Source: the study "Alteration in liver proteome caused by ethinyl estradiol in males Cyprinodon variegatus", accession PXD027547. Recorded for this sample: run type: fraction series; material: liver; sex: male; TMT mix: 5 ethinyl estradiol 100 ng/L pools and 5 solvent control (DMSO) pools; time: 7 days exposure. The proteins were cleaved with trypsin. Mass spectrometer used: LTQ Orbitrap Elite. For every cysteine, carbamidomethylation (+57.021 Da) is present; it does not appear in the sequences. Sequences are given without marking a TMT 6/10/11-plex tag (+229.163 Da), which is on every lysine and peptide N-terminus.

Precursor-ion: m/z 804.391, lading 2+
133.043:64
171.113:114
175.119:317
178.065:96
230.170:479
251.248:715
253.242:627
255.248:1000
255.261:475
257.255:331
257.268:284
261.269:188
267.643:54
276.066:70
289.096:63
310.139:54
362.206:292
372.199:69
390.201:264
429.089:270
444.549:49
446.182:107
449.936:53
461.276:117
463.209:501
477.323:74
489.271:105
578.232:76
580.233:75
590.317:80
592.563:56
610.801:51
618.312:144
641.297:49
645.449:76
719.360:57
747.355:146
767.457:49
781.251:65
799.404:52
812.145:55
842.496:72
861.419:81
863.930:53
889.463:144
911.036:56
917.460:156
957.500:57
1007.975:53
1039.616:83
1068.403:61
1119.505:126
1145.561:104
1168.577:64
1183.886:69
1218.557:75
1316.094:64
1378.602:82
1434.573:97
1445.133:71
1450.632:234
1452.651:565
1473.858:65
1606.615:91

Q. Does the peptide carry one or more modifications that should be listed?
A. No, nothing to report.

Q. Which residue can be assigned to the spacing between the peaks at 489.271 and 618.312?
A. The distance between the peaks is 129.041, which fits the residue mass of glutamate (E), 129.043.

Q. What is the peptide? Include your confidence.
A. CVEEGLLDCQR
Certainty: 99%
Alternatives: -

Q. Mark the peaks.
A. y1+ at 175.119 | y3+ at 463.209 | y4+ at 578.232 | y7+ at 861.419 | y9+ at 1119.505 | b1+ at 390.201 | b2+ at 489.271 | b3+ at 618.312 | b4+ at 747.355 | b6+ at 917.460 | b8+ at 1145.561 | y3-NH3+ at 446.182 | a1+ at 362.206 | a2+ at 461.276 | a3+ at 590.317 | a4+ at 719.360 | a6+ at 889.463 | Imm-C(cam) at 133.043 | intact tag at 230.170